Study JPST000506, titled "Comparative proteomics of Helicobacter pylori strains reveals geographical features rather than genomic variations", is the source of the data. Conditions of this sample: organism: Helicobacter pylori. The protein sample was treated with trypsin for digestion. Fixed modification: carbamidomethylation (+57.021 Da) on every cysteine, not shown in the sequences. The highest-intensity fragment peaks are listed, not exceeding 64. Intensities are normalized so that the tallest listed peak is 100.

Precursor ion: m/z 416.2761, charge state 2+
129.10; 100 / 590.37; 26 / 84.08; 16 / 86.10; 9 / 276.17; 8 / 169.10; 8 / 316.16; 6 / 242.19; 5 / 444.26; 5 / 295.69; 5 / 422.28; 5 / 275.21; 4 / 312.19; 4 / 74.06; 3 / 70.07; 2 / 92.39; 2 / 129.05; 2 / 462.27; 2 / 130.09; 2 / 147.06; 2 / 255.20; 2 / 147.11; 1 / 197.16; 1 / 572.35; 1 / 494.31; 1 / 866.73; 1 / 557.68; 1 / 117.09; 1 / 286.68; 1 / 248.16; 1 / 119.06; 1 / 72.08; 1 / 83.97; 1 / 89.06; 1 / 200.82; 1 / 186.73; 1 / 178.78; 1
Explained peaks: y(1) (147.11), y(2) (275.21), y(3) (422.28), y(5) (590.37), y(5)++ (295.69), b(2) (242.19), y(1)-H2O (129.10), y(1)-NH3 (130.09), int(PAF) (316.16), int(KPAF) (444.26), imm(P) (70.07), imm(K-NH3) (84.08), imm(L/I) (86.10)
Rank 1: LKPAFKK
Probability correct: 0.65
Close rivals: anything else, 0.35
Precursor neutral mass: 830.538 Da